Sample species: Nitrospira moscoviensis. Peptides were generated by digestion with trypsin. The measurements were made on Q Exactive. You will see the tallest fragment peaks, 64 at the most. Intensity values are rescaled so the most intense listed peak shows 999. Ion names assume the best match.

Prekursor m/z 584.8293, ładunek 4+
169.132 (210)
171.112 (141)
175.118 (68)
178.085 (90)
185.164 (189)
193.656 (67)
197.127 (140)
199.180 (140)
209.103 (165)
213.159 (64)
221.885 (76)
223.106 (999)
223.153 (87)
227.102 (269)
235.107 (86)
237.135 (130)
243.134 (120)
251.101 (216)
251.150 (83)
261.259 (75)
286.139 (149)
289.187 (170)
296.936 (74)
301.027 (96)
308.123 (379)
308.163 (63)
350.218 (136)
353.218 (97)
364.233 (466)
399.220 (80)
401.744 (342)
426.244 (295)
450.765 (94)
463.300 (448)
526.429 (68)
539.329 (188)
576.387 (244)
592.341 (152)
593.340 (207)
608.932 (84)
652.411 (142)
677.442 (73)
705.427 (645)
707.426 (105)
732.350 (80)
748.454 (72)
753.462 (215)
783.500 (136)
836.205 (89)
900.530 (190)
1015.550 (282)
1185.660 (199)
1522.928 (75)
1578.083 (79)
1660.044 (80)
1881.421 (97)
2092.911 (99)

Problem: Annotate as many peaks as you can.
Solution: 289.187: y3, 426.244: y4, 539.329: y5, 652.411: y6, 753.462: y7, 900.530: y8, 450.765: y8^2, 1015.550: y9, 1185.660: y11, 593.340: y11^2, 364.233: b3, 463.300: b4, 576.387: b5, 705.427: b6, 353.218: b6^2, 401.744: b7^2, 223.153: b4-H2O^2, 199.180: a2, 169.132: int. PV-CO, 171.112: int. GL, 185.164: int. VL-CO, 197.127: int. PV, 209.103: int. HA, 213.159: int. VL, 223.106: int. SY-CO, 227.102: int. EP, 237.135: int. HV, 243.134: int. LE, 251.101: int. SY, 251.150: int. LH, 286.139: int. GLD, 308.123: int. SYG, 350.218: int. LHV

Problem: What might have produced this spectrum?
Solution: LLHVLEPVSYGLDFTLLHAAK (confidence 0.99)

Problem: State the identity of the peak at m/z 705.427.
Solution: The annotation at m/z 705.427 is b6, which stands for the first 6 residues (LLHVLE), charge 1+.

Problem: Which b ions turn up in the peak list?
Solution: b3, b4, b5, b6 and b7.

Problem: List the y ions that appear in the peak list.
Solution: y3, y4, y5, y6, y7, y8, y9 and y11.